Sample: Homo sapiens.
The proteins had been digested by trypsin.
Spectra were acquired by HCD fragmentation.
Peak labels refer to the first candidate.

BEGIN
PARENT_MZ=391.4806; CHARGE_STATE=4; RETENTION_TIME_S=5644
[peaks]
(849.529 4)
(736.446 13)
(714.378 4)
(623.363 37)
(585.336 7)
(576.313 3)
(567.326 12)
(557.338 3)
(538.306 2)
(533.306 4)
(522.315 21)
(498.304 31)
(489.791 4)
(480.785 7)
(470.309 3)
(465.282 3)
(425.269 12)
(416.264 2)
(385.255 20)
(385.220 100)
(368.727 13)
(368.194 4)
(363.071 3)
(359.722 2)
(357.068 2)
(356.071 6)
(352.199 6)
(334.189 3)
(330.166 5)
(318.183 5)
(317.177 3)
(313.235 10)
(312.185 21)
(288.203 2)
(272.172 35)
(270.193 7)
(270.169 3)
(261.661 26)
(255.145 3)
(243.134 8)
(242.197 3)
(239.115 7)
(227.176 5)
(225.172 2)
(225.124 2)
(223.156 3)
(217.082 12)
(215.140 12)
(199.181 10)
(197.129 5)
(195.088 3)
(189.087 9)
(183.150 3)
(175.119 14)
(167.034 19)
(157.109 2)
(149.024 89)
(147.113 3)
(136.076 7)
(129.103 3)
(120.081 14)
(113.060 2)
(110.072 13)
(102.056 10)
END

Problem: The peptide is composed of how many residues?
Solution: Residues: 13.

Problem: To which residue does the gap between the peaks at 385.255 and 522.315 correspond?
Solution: The distance between the peaks is 137.060, which fits the residue mass of histidine (H), 137.059.

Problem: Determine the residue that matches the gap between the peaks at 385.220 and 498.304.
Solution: gap=113.084; residue=leucine or isoleucine (L/I); residue mass=113.084

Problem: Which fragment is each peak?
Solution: y1 175.119; y2 272.172; y3 385.255; y4 522.315; y4++ 261.661; y5 623.363; y5++ 312.185; y6 736.446; y6++ 368.727; y7 849.529; y7++ 425.269; y8++ 489.791; y9++ 533.306; b2 270.193; b3 385.220; b4 498.304; b5 585.336; b6 714.378; y1-H2O 157.109; y2-NH3 255.145; y6-H2O++ 359.722; y7-H2O++ 416.264; y8-H2O++ 480.785; b3-NH3 368.194; b5-H2O 567.326; a2 242.197; a4 470.309; a5 557.338; internal SE-CO 189.087; internal LT-H2O 197.129; internal LL-CO 199.181; internal LT 215.140; internal SE 217.082; internal EL-H2O 225.124; internal LL 227.176; internal TH 239.115; internal EL 243.134; internal LSE 330.166; internal LTH-H2O 334.189; internal LTH 352.199; internal LLTH 465.282; immonium E 102.056; immonium H 110.072

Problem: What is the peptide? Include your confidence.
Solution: RLDLSELLTHIPR
Confidence in the match: 99%

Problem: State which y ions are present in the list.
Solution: y1, y2, y3, y4, y5, y6, y7, y8 and y9.

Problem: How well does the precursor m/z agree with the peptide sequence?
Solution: The calculated value is m/z 391.4808, and the resulting error is -0.5 ppm.

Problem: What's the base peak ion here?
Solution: m/z 385.220 is identified as b3, representing the first 3 residues (RLD), charge 1+.

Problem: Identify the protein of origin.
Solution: Headcase protein homolog (HECA, Q9UBI9), residues 346 to 358.